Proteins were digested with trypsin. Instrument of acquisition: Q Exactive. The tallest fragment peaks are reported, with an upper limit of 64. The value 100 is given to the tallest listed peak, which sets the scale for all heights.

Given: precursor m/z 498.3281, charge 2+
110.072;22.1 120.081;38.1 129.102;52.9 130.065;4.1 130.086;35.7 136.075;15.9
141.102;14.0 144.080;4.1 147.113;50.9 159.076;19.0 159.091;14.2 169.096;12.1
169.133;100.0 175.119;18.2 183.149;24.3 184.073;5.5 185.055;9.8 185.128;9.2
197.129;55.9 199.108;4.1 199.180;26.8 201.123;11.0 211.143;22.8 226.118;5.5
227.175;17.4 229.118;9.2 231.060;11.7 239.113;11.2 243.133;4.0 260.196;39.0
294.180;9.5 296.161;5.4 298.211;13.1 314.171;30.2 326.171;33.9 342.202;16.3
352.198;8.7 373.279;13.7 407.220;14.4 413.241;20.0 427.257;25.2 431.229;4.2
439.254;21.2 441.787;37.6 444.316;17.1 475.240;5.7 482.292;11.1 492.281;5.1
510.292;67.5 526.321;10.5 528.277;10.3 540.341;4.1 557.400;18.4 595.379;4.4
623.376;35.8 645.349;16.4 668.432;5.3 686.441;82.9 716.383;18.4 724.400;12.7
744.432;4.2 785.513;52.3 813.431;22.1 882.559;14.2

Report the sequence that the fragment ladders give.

The precursor sits at m/z 498.3281 with charge 2+, so the neutral mass is 994.642 Da.

y-ion ladder, read starting at the C-terminus, from H2O plus a proton (19.018):
y1 147.113: +128.095 = K
y2 260.196: +113.083 = L/I
y3 373.279: +113.083 = L/I
y4 444.316: +71.037 = A
y5 557.400: +113.084 = L/I
y6 686.441: +129.041 = E
y7 785.513: +99.072 = V
y8 882.559: +97.046 = P
Gap between the last y ion and the whole peptide (MH+): 113.09 = L/I

b series, reading in from the N-terminus, initial value a proton (1.007):
b2 211.143: +210.136 = a gap that could be L/I + P
b4 439.254: +228.111 = a gap that could be D + L/I, or E + V, or M + P
b6 623.376: +184.122 = a gap that could be A + L/I
Gap between the last b ion and the whole peptide (MH+, less water): 354.26 = a stretch of undetermined residues

The peptide that matches is IPVELAILK, with a calculated mass of 994.643 Da. These steps cannot tell L from I.

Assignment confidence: 99%
Peak identities: y1 (147.113); y2 (260.196); y3 (373.279); y4 (444.316); y5 (557.400); y6 (686.441); y7 (785.513); y8 (882.559); y8^2 (441.787); b2 (211.143); b4 (439.254); b6 (623.376); y1-18 (129.102); y1-17 (130.086); y6-18 (668.432); a2 (183.149); a6 (595.379); int. ELA-18 (296.161); int. LAI (298.211); int. ELA (314.171); int. PVE (326.171); int. VEL (342.202); int. VELA (413.241); int. ELAI (427.257); int. PVELA (510.292)